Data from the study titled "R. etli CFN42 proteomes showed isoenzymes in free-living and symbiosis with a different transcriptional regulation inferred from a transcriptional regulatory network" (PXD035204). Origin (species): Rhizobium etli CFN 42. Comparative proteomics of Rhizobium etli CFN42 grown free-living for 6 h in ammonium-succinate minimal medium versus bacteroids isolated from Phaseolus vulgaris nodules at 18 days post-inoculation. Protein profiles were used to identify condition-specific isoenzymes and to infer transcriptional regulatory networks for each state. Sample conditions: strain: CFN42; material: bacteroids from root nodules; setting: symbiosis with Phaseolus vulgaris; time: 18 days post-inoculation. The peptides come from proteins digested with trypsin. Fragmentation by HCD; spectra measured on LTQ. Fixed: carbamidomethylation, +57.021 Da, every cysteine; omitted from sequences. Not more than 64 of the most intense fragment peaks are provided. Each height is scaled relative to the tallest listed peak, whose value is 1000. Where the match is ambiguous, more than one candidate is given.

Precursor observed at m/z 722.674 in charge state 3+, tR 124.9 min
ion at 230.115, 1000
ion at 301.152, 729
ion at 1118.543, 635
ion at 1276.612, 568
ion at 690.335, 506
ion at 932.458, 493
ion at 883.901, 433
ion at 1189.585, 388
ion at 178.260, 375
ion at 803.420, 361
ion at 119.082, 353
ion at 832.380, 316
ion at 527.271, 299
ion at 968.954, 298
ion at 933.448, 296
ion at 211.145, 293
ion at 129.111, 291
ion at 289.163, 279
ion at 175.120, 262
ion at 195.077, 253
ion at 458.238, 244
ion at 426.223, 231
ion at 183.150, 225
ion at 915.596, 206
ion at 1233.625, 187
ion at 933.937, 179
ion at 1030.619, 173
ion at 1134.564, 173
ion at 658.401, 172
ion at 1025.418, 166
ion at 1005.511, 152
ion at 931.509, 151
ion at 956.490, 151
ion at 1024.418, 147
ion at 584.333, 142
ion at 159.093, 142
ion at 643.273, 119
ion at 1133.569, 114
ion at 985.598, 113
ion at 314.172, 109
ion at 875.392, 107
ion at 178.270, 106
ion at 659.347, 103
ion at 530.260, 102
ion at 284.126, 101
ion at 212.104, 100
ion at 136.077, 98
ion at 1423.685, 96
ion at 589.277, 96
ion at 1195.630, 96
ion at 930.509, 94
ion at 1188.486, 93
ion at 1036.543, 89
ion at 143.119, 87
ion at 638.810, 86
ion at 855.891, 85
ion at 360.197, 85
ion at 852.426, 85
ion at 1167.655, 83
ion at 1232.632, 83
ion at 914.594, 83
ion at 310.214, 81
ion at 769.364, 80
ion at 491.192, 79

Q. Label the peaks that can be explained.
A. y1 175.120, y3 289.163, y4 426.223, y5 527.271, y6 690.335, y7 803.420, y8 932.458, y9 1118.543, y10 1189.585, y11 1276.612, y11++ 638.810, y12 1423.685, y13++ 769.364, y16++ 883.901, y18++ 968.954, b2 230.115, b3 301.152, y16-NH3++ 875.392, b2-H2O 212.104, b3-NH3 284.126, immonium Y 136.077, immonium W 159.093

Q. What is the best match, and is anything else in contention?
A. TQAVGGDNFSAWEIYTHGGR (confident)

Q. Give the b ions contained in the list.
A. b2 and b3.

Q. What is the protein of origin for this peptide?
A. Imidazole glycerol phosphate synthase subunit HisF (hisF, Q2KE61), residues 137 to 156.

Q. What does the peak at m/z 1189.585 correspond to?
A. The peak at m/z 1189.585 belongs to y10, i.e. the last 10 residues (AWEIYTHGGR), charge 1+.